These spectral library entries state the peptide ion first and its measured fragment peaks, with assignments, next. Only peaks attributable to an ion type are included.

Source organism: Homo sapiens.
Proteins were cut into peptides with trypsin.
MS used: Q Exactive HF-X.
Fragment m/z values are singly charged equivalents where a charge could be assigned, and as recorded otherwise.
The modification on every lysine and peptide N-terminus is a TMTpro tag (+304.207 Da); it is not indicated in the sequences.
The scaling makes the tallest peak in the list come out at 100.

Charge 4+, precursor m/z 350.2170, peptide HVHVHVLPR
110.072 : 100.0 imm. H
112.087 : 2.5 imm. R-NH3
157.108 : 1.6 y1-H2O
158.093 : 4.7 y1-NH3
175.119 : 28.5 y1
185.165 : 3.2 int VL-CO
209.140 : 19.5 int VH-CO
213.160 : 1.0 int VL
221.640 : 5.0 b1^2+
237.135 : 18.1 int VH
254.161 : 1.8 y2-H2O
255.145 : 13.9 y2-NH3
272.172 : 29.6 y2
305.214 : 8.7 tag ion
311.195 : 3.4 y5^2+
336.203 : 3.9 int VHV
368.230 : 2.9 y3-NH3
385.256 : 13.9 y3
414.279 : 6.4 a1
429.260 : 1.6 y7^2+
442.273 : 19.3 b1
457.767 : 3.1 b5^2+
484.324 : 13.1 y4
513.346 : 2.8 a2
541.343 : 14.9 b2
621.384 : 13.7 y5
650.406 : 21.2 a3
678.401 : 29.9 b3
720.452 : 5.8 y6
749.476 : 6.5 a4
777.469 : 10.8 b4
Assignment confidence: very strong

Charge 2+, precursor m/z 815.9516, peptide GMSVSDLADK
305.214 : 42.2 tag ion
362.236 : 22.6 b1
451.320 : 100.0 y1
465.282 : 6.7 a2
493.277 : 21.0 b2
552.316 : 4.6 a3
566.348 : 32.2 y2
580.310 : 36.5 b3
637.385 : 24.7 y3
651.384 : 10.3 a4
661.369 : 3.9 b4-H2O
679.378 : 24.1 b4
750.470 : 38.7 y4
766.408 : 13.2 b5
863.425 : 3.5 b6-H2O
865.496 : 10.0 y5
881.437 : 81.3 b6
952.528 : 22.7 y6
966.530 : 6.0 a7
994.522 : 30.3 b7
1051.597 : 5.8 y7
1065.559 : 21.4 b8
1138.631 : 6.6 y8
1180.585 : 44.2 b9
1269.672 : 4.5 y9
1630.901 : 96.0 precursor
Assignment confidence: very strong

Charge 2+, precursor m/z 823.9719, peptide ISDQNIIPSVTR
112.087 : 6.1 imm. R-NH3
158.092 : 7.0 y1-NH3
175.119 : 57.5 y1
259.140 : 7.3 y2-NH3
266.150 : 6.3 int PSV-H2O
276.167 : 9.4 y2
284.160 : 6.2 int PSV
305.214 : 60.8 tag ion
390.303 : 32.5 a1
418.299 : 85.0 b1
445.168 : 7.6 int SDQN
505.331 : 11.0 b2
542.294 : 22.5 y5-NH3
559.320 : 53.0 y5
620.359 : 31.8 b3
672.401 : 19.6 y6
748.419 : 11.0 b4
785.490 : 9.7 y7
814.970 : 7.5 precursor-H2O^2+
862.460 : 45.8 b5
882.505 : 6.8 y8-NH3
899.534 : 9.9 y8
947.547 : 9.8 a6
975.544 : 37.4 b6
1009.581 : 11.1 y9-H2O
1010.564 : 16.6 y9-NH3
1027.590 : 100.0 y9
1088.630 : 18.2 b7
1142.614 : 11.9 y10
1229.648 : 48.2 y11
Assignment confidence: very strong

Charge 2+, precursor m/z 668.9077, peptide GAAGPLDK
305.214 : 42.9 tag ion
334.240 : 3.6 a1
362.236 : 32.8 b1
383.193 : 6.2 int GPLD
405.279 : 18.4 a2
433.274 : 50.8 b2
451.321 : 100.0 y1
476.316 : 11.6 a3
504.311 : 48.3 b3
561.333 : 43.4 b4
566.348 : 29.7 y2
743.475 : 12.5 a6
771.470 : 16.2 b6
776.485 : 38.2 y4
833.507 : 47.0 y5
886.497 : 52.4 b7
975.583 : 9.8 y7
1336.813 : 95.8 precursor
Assignment confidence: strong